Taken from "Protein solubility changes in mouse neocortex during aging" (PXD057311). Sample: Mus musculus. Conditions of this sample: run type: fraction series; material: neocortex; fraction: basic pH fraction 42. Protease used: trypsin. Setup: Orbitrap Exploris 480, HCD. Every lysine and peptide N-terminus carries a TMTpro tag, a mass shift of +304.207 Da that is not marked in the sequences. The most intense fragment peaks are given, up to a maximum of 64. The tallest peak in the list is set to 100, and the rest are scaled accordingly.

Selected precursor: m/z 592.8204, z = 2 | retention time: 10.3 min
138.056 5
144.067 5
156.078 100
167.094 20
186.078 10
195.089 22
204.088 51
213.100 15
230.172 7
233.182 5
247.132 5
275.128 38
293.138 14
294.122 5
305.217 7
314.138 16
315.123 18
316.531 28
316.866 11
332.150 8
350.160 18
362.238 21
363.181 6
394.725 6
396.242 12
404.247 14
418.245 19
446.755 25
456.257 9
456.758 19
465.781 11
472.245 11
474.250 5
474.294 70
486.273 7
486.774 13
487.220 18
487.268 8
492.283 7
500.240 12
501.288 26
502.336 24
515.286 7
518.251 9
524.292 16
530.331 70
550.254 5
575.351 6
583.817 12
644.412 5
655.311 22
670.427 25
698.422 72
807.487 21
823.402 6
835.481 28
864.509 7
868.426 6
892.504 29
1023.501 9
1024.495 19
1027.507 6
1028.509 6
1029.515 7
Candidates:
1. GPAPAHGHH (0.99)
Calculated mass: 1183.6171 Da; Precursor mass error: +7.7 ppm; Share of listed intensity explained: 57%; Protein match: ATP synthase F(0) complex subunit j, mitochondrial (Atp5mj, P56379); Precursor neutral mass: 1183.626 Da; Residues whose order the peaks leave open: P2-A3, P4-A5
Fragment ions: y1 = 156.078, int HG-CO = 167.094, int HG = 195.089, y2-H2O = 275.128, y2 = 293.138, whole tag = 305.217, y3-H2O = 332.150, y3 = 350.160, b1 = 362.238, int PAHG = 363.181, b6(2+) = 418.245, b7(2+) = 446.755, int PAPAH = 474.250, y4 = 487.220, int PAHGH = 500.240, a3 = 502.336, b8(2+) = 515.286, b3 = 530.331, precursor-H2O(2+) = 583.817, y6 = 655.311, a5 = 670.427, b5 = 698.422, a6 = 807.487, y8 = 823.402, b6 = 835.481, a7 = 864.509, b7 = 892.504